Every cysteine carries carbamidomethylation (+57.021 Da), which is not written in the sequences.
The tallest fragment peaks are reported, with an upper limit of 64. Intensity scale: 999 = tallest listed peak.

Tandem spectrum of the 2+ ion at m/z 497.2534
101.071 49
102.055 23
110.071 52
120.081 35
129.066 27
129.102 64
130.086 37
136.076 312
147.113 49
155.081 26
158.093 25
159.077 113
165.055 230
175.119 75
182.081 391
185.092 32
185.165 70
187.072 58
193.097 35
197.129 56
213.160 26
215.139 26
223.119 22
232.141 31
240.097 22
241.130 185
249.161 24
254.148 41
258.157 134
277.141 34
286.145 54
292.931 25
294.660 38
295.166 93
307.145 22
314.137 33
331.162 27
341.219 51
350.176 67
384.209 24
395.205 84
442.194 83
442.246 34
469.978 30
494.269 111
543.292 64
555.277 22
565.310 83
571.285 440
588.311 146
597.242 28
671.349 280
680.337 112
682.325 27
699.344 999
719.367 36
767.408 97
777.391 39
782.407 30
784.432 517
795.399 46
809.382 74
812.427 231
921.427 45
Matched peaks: 699.344 is b_6, 784.432 is a_7, 571.285 is b_5, 182.081 is y_1, 136.076 is imm Y, 671.349 is a_6, 812.427 is b_7, 241.130 is b_2-NH3, 258.157 is b_2, 295.166 is y_2, 442.194 is int(PSEQ), 350.176 is b_6^2, 543.292 is a_5, 286.145 is b_5^2, 101.071 is imm Q, 795.399 is b_7-NH3, 442.246 is b_4, 277.141 is b_5-H2O^2, 314.137 is int(PSE), 185.092 is int(PS), 102.055 is imm E, 555.277 is int(PSEQL)
Assignment: TRPSEQLY
Estimated confidence: firm, 98%
Modifications: none; Chemical formula: C43H68N12O15; Theoretical neutral mass: 992.4927 Da; Mass error: -0.5 ppm; Matched intensity: 64%; Bond coverage: 5 of 7; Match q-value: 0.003; Precursor neutral mass: 992.492 Da; Termini: one end was not made by the enzyme; Order taken from the database: T1-R2, P3-S4

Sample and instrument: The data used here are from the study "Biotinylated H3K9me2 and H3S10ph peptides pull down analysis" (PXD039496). Derived from Mus musculus. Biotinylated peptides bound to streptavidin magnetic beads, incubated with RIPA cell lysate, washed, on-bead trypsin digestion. Recorded for this sample: strain: EGFP-SSC cell line; material: spermatogonial stem cell lysate; treatment: H3K9me2 peptide bait; time: 48 h differentiation co-culture; extract: biotin-streptavidin peptide pull-down, on-bead digest. Enzyme used for proteolysis: trypsin. What were the spectra measured on? Orbitrap Fusion Lumos. Note that fragments of known charge are reported as if singly charged.